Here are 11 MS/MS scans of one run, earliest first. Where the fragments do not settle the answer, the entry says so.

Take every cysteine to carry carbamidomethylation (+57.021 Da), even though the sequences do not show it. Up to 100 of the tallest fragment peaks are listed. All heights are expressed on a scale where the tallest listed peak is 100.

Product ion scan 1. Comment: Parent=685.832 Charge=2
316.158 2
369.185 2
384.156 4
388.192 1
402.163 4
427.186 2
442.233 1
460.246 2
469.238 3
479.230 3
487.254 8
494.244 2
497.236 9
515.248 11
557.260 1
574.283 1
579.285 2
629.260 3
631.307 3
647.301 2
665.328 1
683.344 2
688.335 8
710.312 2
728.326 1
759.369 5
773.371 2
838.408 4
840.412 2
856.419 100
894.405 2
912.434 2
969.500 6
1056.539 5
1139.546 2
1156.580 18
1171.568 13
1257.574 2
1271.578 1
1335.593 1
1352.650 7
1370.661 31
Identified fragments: 460.246: y4; 574.283: y5; 631.307: y6; 688.335: y7; 759.369: y8; 856.419: y9; 969.500: y10; 1056.539: y11; 1171.568: y12; 402.163: b4; 515.248: b5; 683.344: b7; 442.233: y4-H2O; 557.260: y5-NH3; 838.408: y9-H2O; 384.156: b4-H2O; 497.236: b5-H2O; 665.328: b7-H2O; 894.405: b10-NH3; 487.254: a5; 1370.661: precursor
Top candidate: AQDSLPAGGNPSEK [very high]
Modifications: none | Matched intensity: 78% | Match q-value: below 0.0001 | Residues the ladder does not order: A1-Q2, P11-K14

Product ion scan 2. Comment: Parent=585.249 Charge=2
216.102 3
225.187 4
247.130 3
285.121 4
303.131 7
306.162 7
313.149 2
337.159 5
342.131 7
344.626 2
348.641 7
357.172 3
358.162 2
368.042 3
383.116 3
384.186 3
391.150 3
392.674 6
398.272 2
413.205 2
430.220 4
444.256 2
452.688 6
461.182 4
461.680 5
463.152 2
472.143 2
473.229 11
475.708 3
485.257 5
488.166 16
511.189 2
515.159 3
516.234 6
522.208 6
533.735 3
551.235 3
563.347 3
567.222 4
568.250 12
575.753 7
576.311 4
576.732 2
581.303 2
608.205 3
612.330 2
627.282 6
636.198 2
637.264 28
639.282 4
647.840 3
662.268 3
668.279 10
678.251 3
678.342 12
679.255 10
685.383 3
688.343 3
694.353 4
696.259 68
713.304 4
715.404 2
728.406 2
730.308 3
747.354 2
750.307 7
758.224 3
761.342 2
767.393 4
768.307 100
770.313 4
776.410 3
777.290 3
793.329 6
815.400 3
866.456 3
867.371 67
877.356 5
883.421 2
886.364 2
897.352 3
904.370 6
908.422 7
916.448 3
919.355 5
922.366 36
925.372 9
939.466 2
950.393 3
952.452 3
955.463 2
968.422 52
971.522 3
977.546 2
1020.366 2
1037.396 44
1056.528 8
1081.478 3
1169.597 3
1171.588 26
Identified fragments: 306.162: y2; 637.264: y5; 768.307: y6; 867.371: y7; 968.422: y8; 303.131: b3; 475.708: y8-H2O++; 285.121: b3-H2O; 384.186: b4-H2O; 576.732: precursor-NH3++; 463.152: int. MSED
Top candidate: SNTVMSEDMR [very high]
Modifications: none | Matched intensity: 34% | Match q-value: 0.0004 | Residues the ladder does not order: S1-N2, S6-D8, M9-R10

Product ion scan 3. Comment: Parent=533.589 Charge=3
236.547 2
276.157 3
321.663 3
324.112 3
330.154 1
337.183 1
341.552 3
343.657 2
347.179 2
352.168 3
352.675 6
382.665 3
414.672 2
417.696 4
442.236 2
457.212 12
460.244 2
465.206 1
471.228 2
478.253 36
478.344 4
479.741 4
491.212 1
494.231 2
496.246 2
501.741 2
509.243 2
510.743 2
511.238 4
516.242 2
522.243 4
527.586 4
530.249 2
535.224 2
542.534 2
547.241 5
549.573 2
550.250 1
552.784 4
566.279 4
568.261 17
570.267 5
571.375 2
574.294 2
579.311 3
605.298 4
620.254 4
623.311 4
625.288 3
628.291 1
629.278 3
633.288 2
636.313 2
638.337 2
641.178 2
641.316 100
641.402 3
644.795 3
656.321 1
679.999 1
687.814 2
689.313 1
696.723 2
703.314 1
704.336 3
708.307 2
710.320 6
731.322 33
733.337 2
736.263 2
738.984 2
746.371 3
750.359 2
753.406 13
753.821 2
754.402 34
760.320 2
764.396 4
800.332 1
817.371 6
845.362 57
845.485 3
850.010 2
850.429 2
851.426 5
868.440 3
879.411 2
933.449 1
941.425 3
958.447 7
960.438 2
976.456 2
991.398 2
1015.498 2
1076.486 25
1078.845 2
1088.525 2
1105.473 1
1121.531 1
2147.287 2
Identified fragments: 276.157: y2; 478.253: y4; 641.316: y5; 754.402: y6; 868.440: y7; 1088.525: y9; 511.238: b4; 568.261: b5; 731.322: b6; 845.362: b7; 958.447: b8; 460.244: y4-H2O; 623.311: y5-H2O; 850.429: y7-H2O; 851.426: y7-NH3; 550.250: b5-H2O; 414.672: b7-NH3++; 941.425: b8-NH3; 817.371: a7; 527.586: precursor-H2O+++
Top candidate: MHELGYNLYTTEK [very high]
Modifications: none | Matched intensity: 58% | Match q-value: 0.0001 | Residues the ladder does not order: M1-L4, E12-K13

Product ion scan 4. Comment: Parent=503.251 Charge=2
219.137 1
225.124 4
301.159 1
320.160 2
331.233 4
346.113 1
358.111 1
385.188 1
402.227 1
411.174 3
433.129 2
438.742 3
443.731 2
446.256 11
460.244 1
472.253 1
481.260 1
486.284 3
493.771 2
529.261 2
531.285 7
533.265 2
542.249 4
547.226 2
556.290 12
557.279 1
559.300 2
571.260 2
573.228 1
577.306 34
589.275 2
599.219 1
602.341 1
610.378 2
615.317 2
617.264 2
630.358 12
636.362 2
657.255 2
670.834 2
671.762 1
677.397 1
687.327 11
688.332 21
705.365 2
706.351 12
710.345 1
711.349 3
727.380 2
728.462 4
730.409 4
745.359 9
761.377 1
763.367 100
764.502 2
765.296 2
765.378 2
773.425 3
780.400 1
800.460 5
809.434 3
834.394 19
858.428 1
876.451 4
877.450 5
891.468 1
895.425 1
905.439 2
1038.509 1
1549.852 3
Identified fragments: 331.233: y3; 446.256: y4; 577.306: y5; 706.351: y6; 763.367: y7; 876.451: y8; 559.300: y5-H2O; 688.332: y6-H2O; 745.359: y7-H2O; 858.428: y8-H2O; 225.124: b2-H2O; 657.255: b6-H2O
Top candidate: ELGEMDALK [very high]
Modifications: none | Matched intensity: 55% | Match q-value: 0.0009 | Residues the ladder does not order: A7-K9

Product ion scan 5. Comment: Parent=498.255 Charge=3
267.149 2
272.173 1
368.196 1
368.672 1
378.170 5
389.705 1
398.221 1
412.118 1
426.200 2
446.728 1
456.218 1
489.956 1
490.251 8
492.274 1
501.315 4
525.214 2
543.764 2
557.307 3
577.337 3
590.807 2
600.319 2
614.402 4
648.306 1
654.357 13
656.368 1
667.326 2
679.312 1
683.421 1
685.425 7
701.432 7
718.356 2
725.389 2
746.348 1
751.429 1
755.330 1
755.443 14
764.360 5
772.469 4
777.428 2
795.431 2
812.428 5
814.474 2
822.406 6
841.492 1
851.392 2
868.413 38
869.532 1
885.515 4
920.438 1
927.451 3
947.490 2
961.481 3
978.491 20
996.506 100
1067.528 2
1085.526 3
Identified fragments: 557.307: y5; 654.357: y6; 725.389: y7; 812.428: y8; 927.451: y9; 1085.526: y11; 1067.528: y11-H2O; 590.807: y12-H2O++; 267.149: a2
Top candidate: FFLGTDSAPHVSSK [high]
Modifications: none | Matched intensity: 11% | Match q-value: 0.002 | Residues the ladder does not order: F1-L3, G4-T5, H10-K14

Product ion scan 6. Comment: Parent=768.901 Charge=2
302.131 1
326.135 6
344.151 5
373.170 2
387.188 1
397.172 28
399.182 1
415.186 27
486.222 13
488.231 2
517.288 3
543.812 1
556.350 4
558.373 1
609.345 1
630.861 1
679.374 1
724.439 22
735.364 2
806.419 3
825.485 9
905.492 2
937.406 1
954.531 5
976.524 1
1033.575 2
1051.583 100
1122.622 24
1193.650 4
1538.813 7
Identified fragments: 556.350: y6; 724.439: y8; 825.485: y9; 954.531: y10; 1051.583: y11; 1122.622: y12; 1193.650: y13; 344.151: b3; 415.186: b4; 486.222: b5; 1033.575: y11-H2O; 517.288: y11-H2O++; 326.135: b3-H2O; 397.172: b4-H2O; 387.188: a4
Top candidate: (ac)-AETAAPETPAPAAAVK [high]
Modifications: acetylation on the N-terminus | Matched intensity: 90% | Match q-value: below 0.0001 | Residues the ladder does not order: A1-T3, P9-A10, P11-K16

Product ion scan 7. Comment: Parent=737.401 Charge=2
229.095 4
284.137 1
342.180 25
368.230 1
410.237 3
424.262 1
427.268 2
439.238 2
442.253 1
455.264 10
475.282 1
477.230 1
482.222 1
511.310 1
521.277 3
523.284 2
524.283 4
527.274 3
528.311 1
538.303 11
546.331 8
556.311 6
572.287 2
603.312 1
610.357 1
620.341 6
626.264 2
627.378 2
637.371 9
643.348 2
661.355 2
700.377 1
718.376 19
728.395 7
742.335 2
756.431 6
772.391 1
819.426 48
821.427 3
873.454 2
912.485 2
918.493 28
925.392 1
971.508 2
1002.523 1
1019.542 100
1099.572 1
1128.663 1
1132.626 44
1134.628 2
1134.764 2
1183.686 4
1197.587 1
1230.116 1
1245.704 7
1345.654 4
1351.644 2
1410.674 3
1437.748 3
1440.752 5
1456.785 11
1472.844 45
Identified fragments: 546.331: y5; 661.355: y6; 718.376: y7; 819.426: y8; 918.493: y9; 1019.542: y10; 1132.626: y11; 1245.704: y12; 229.095: b2; 342.180: b3; 455.264: b4; 556.311: b5; 756.431: b7; 528.311: y5-H2O; 643.348: y6-H2O; 1002.523: y10-NH3; 538.303: b5-H2O; 637.371: b6-H2O; 1197.587: b12-NH3; 427.268: a4; 728.395: precursor-H2O++
Top candidate: NNLITVTGDASQIK [very high]
Modifications: none | Matched intensity: 72% | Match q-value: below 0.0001 | Residues the ladder does not order: A10-K14

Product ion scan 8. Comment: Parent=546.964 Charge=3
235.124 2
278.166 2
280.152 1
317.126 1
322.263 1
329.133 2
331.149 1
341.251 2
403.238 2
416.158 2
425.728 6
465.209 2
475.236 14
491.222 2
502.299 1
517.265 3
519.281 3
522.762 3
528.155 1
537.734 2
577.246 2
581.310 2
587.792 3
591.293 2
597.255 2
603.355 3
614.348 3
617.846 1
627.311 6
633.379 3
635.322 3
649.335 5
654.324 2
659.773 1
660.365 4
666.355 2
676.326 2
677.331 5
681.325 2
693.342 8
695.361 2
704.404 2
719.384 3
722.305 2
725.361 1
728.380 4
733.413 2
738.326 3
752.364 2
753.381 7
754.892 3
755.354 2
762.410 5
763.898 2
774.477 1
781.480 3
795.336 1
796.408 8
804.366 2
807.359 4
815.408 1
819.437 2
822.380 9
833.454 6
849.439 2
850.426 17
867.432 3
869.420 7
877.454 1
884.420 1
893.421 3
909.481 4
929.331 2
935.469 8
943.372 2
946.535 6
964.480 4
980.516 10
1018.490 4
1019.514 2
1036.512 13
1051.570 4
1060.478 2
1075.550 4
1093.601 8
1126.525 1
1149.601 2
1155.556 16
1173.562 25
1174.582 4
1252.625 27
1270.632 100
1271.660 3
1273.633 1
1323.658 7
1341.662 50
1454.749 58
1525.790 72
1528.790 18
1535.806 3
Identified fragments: 475.236: y4; 693.342: y6; 822.380: y7; 935.469: y8; 1036.512: y9; 1173.562: y10; 1270.632: y11; 1341.662: y12; 1454.749: y13; 1525.790: y14; 603.355: b6; 704.404: b7; 946.535: b9; 1093.601: b10; 804.366: y7-H2O; 1018.490: y9-H2O; 1155.556: y10-H2O; 1252.625: y11-H2O; 627.311: y11-NH3++; 1323.658: y12-H2O; 754.892: y14-NH3++; 725.361: int. PHTLEF
Top candidate: IAIAPHTLEFAPACK [very high]
Modifications: only the fixed ones | Matched intensity: 64% | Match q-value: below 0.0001 | Residues the ladder does not order: P12-K15

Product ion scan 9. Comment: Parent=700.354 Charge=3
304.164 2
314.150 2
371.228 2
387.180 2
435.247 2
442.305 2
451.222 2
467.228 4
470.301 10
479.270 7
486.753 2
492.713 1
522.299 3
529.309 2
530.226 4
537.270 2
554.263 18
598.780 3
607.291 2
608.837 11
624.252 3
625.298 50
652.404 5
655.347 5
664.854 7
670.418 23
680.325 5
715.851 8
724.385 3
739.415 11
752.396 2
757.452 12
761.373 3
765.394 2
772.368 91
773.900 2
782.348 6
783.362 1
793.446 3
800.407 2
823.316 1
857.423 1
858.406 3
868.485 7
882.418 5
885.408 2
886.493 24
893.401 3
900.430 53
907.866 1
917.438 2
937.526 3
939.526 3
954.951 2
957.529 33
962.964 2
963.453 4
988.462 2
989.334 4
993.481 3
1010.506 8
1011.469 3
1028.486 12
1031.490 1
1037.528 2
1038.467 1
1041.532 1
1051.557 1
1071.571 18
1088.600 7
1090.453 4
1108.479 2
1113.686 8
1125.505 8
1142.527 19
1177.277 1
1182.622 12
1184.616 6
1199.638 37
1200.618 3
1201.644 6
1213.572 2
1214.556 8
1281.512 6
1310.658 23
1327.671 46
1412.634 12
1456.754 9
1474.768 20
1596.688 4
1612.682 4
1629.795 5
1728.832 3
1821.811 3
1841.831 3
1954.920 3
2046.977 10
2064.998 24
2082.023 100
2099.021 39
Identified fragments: 304.164: y2; 467.228: y3; 554.263: y4; 625.298: y5; 772.368: y6; 900.430: y7; 1028.486: y8; 1142.527: y9; 1213.572: y10; 607.291: y10++; 1728.832: y15; 371.228: b3; 470.301: b4; 670.418: b6; 757.452: b7; 886.493: b8; 957.529: b9; 479.270: b9++; 1071.571: b10; 1199.638: b11; 1474.768: b13; 962.964: b17++; 882.418: y7-H2O; 1011.469: y8-NH3; 1125.505: y9-NH3; 598.780: y10-NH3++; 1412.634: y12-NH3; 652.404: b6-H2O; 868.485: b8-H2O; 939.526: b9-H2O; 1182.622: b11-NH3; 1310.658: b12-NH3; 655.347: b12-H2O++; 1456.754: b13-H2O; 442.305: a4; 314.150: int. ANQ
Top candidate: KIEVSISEANQQFASYER [very high]
Modifications: none | Matched intensity: 56% | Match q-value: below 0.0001 | Residues the ladder does not order: K1-E3, S5-I6

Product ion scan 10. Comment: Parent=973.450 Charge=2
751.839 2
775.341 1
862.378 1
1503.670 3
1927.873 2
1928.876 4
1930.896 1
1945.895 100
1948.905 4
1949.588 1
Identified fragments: 775.341: y7; 862.378: y8; 751.839: y14++; 1945.895: precursor
Top candidate: WGSLPMNGQLSCEGPQGK [low]

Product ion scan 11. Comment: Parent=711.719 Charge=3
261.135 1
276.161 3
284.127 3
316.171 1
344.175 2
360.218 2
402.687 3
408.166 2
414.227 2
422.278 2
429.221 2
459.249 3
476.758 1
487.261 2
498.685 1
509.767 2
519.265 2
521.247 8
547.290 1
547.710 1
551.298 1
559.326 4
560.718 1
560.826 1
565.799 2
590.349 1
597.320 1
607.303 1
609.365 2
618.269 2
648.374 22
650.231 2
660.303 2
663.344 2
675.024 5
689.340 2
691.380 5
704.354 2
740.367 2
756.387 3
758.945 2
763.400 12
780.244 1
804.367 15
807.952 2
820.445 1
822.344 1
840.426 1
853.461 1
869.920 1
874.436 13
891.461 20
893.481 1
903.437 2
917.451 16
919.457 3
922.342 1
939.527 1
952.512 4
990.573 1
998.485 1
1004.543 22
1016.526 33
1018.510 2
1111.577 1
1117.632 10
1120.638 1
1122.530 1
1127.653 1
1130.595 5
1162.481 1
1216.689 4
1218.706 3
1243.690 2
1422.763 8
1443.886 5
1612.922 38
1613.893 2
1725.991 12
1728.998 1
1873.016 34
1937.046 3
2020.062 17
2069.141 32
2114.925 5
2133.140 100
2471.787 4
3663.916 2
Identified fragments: 422.278: y3; 276.161: y4++; 648.374: y5; 763.400: y6; 891.461: y7; 1004.543: y8; 1117.632: y9; 559.326: y9++; 1216.689: y10; 1612.922: y14; 1725.991: y15; 1873.016: y16; 2020.062: y17; 408.166: b3; 521.247: b4; 689.340: b6; 804.367: b7; 917.451: b8; 1016.526: b9; 874.436: y7-NH3; 740.367: b7-CH4SO; 1111.577: b10-H2O; 2133.140: precursor; 284.127: int. PAD; 429.221: int. M(ox)LPA; 609.365: int. PADIVL
Top candidate: LM(ox)M(ox)LPADIVLIQDPEFKK [very high]
Modifications: oxidation on M2 and oxidation on M3 | Matched intensity: 71% | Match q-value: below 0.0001 | Residues the ladder does not order: P5-A6, F16-K18

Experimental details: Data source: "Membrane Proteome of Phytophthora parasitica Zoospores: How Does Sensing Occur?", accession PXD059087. This one is from Phytophthora nicotianae. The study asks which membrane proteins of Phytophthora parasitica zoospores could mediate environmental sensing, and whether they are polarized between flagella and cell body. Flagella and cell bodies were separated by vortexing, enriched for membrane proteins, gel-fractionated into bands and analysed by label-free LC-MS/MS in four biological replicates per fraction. Enzymatic digestion was performed using trypsin. Acquisition instrument: timsTOF Pro.